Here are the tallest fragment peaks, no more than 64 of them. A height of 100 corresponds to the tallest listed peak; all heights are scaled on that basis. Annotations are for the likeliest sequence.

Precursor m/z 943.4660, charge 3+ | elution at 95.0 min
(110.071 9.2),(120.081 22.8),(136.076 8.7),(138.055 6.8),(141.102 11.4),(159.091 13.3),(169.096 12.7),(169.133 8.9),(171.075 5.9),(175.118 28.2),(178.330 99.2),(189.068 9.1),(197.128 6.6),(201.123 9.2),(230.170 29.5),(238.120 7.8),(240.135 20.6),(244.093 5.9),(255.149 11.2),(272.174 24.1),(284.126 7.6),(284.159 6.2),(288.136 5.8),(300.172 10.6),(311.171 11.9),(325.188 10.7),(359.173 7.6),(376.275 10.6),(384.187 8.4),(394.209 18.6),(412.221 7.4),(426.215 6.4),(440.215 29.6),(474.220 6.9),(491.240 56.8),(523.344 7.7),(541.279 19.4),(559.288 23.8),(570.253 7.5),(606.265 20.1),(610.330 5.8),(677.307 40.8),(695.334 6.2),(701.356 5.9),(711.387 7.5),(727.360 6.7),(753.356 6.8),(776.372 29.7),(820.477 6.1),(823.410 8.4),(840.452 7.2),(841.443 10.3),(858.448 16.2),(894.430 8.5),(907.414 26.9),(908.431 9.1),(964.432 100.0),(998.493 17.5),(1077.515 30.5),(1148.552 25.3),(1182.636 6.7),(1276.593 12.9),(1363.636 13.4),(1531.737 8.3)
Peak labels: y1+ (175.118) | y4+ (491.240) | y5+ (606.265) | y6+ (677.307) | y7+ (776.372) | y8+ (907.414) | y9+ (964.432) | y10+ (1077.515) | y11+ (1148.552) | y13+ (1276.593) | y14+ (1363.636) | y16+ (1531.737) | b2+ (300.172) | b6+ (610.330) | b7+ (711.387) | b8+ (858.448) | b11+ (1182.636) | y4-NH3+ (474.220) | b8-H2O+ (840.452) | a2+ (272.174) | PA-CO internal (141.102) | PA internal (169.096) | PV-CO internal (169.133) | GM internal (189.068) | PV internal (197.128) | PAA internal (240.135) | QD internal (244.093) | DPA internal (284.126) | GMV internal (288.136) | PAAA internal (311.171) | PVQ internal (325.188) | GMVA internal (359.173) | PASGA internal (384.187) | PAAAT internal (412.221) | PVQD internal (440.215) | PAAATF internal (559.288) | Imm-F (120.081) | Imm-W (159.091)
Likeliest peptide: WLPAAATFPVQDPASGAALGMVADC(cam)GVR
Estimated confidence: secure
Other contenders: none found
Modified residues: carbamidomethylation on C25
Molecular formula: C125H194N34O37S2
Calculated monoisotopic mass: 2827.3786 Da
Explained intensity: 67%
Cleavages seen: 17 of 27
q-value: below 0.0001
Organism: Homo sapiens
Observed mass: 2827.376 Da
Residues the ladder does not order: W1-L2, P3-A6, P9-Q11, P13-A14, G16-A17, C25-V27

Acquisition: The sample derives from Homo sapiens. The sample: material: cultured cells. Digestion was done with trypsin. Precursors were fragmented using HCD; instrument: Orbitrap Fusion Lumos.